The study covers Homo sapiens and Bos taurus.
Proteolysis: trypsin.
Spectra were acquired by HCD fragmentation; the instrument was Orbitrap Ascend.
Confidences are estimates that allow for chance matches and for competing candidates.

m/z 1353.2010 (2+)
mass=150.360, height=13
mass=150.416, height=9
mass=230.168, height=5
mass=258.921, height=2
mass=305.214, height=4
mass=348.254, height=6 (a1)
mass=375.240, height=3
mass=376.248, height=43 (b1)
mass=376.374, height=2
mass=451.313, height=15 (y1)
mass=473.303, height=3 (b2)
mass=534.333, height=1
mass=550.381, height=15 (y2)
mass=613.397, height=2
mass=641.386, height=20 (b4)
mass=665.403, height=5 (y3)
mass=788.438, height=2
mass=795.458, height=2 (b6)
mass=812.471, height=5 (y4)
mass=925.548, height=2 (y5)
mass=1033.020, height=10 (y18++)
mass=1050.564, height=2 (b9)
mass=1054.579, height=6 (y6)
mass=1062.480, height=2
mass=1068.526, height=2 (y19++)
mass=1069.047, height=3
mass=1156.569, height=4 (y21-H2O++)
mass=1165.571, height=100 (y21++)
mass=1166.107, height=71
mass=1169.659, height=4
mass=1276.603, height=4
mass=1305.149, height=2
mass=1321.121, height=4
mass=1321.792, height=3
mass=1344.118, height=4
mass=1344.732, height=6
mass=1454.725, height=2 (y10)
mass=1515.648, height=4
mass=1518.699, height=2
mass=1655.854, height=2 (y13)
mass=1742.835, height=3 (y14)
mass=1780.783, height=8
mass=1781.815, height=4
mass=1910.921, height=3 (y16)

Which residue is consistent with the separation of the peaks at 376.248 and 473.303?
The residue mass of proline (P) is 97.053, which matches the gap of 97.055.

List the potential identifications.
(+304.21)-APPAPGPASGGSGEVDELFDVK(+304.21), probability 99%

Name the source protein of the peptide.
Coatomer subunit epsilon (COPE, O14579, Homo sapiens), residues 2 to 23 (shared; other genes: 1).

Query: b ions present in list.
b1, b2, b4, b6 and b9.

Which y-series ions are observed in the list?
y1, y2, y3, y4, y5, y6, y10, y13, y14, y16, y18, y19 and y21.